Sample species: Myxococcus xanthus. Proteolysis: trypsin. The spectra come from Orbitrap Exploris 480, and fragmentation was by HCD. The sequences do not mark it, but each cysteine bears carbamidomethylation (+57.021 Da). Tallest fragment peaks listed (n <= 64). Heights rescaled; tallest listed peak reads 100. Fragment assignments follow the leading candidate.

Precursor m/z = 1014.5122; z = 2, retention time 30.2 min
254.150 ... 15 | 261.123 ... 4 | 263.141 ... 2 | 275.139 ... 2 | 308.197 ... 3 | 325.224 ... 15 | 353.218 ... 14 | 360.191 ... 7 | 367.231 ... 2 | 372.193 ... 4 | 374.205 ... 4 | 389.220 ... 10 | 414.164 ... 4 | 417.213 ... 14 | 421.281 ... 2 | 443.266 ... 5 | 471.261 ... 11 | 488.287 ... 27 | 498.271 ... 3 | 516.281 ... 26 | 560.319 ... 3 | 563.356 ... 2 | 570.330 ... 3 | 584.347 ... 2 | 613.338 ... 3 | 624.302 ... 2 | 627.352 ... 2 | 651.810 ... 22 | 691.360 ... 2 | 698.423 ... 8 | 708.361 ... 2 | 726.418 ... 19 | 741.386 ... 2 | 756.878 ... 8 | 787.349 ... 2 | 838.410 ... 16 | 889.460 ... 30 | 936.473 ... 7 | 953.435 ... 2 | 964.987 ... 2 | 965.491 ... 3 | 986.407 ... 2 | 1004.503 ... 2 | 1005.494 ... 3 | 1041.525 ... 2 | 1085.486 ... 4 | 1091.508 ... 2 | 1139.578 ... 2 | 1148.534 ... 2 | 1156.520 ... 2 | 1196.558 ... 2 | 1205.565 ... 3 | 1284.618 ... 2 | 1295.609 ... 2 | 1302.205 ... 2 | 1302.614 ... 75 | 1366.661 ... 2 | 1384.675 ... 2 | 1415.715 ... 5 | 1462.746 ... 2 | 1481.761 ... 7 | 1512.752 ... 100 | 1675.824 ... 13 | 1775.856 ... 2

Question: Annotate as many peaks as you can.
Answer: 560.319 y5+ | 691.360 y6+ | 889.460 y8+ | 1148.534 y11+ | 1205.565 y12+ | 1302.614 y13+ | 651.810 y13++ | 708.361 y14++ | 1512.752 y15+ | 756.878 y15++ | 1675.824 y16+ | 838.410 y16++ | 936.473 y18++ | 964.987 y19++ | 254.150 b3+ | 353.218 b4+ | 516.281 b5+ | 613.338 b6+ | 726.418 b7+ | 1139.578 b12+ | 498.271 b5-H2O+ | 325.224 a4+ | 488.287 a5+ | 698.423 a7+ | 261.123 internal YP | 263.141 internal VY | 308.197 internal PLP | 360.191 internal PVY | 374.205 internal YPL | 414.164 internal PGGSD | 417.213 internal GPVY | 471.261 internal YPLP | 570.330 internal PVYPL | 965.491 y19++ M+1

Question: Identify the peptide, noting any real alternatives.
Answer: VGPVYPLPGGSDPTMGWVAK
How sure: 0.99

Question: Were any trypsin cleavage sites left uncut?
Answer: Count: 0.